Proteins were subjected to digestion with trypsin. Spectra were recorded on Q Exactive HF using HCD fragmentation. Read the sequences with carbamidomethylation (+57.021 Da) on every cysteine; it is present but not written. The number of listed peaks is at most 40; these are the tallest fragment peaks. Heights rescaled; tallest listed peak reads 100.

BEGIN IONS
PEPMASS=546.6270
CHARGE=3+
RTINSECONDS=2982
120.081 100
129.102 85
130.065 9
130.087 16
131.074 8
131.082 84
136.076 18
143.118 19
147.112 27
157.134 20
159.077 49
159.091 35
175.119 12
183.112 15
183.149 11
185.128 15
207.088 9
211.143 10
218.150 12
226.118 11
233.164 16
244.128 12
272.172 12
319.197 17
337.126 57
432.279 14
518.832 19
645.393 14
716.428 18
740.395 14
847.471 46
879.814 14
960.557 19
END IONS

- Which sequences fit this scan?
  1. SAEFDKLMANVLTAK (confidence 99%)

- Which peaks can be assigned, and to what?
  120.081: imm F
129.102: y1-H2O
130.087: y1-NH3
131.082: a2
147.112: y1
159.077: b2
218.150: y2
244.128: int DK
319.197: y3
432.279: y4
645.393: y6
716.428: y7
740.395: y13++
847.471: y8
960.557: y9

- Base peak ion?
  m/z 120.081 is imm F: the immonium ion of phenylalanine.

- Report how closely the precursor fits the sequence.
  Computed m/z 546.6238, giving +5.9 ppm error.